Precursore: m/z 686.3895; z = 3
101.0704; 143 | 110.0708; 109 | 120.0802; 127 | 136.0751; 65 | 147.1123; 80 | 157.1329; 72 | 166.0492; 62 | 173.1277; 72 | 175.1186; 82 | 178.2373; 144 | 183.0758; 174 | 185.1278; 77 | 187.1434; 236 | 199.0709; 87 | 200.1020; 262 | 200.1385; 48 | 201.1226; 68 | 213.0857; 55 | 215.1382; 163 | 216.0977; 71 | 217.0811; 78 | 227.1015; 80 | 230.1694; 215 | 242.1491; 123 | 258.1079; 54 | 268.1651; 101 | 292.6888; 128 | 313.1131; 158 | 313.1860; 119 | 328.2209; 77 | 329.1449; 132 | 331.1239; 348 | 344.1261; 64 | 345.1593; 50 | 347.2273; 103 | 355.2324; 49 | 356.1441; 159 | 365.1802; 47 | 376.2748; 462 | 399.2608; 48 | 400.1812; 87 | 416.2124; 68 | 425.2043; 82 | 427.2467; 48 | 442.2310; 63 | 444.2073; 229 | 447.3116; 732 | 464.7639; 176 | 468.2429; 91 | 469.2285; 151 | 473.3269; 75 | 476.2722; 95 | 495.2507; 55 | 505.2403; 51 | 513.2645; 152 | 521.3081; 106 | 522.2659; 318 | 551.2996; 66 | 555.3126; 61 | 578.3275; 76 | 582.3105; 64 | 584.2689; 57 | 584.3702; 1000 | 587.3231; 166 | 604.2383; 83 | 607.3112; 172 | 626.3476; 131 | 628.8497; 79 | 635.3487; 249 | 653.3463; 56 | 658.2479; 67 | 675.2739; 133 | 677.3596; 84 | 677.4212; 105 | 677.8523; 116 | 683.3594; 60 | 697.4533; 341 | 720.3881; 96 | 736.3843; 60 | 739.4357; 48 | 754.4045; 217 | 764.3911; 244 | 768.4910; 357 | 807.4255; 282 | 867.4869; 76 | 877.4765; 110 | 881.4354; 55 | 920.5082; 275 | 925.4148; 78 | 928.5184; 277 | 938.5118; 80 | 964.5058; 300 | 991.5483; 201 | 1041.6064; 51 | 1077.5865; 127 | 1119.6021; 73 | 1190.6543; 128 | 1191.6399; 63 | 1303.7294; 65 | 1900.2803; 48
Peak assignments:
| m/z | ion |
|---|---|
| 175.1186 | y1 |
| 522.2659 | y4 |
| 635.3487 | y5 |
| 764.3911 | y6 |
| 877.4765 | y7 |
| 964.5058 | y8 |
| 1077.5865 | y9 |
| 215.1382 | b2 |
| 328.2209 | b3 |
| 399.2608 | b4 |
| 754.4045 | b7 |
| 867.4869 | b8 |
| 505.2403 | y4-NH3 |
| 587.3231 | y10-NH3++ |
| 736.3843 | b7-H2O |
| 187.1434 | a2 |
| 136.0751 | imm. Y |
Likeliest peptide: TLLAPEEILLSIEIPYSR
Confidence: high
Modified residues: none; Precursor mass error: +0.5 ppm; Intensity explained: 19%; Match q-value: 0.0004; Organism: Felis catus; Observed mass: 2056.147 Da; Residues the ladder does not order: T1-L2, P5-E7, P15-S17

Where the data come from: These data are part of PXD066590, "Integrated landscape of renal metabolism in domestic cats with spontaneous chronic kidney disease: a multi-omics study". Organism(s): Felis catus. Sample details: material: kidney cortex. Proteolytic enzyme: trypsin. Instrument: Orbitrap Fusion Lumos.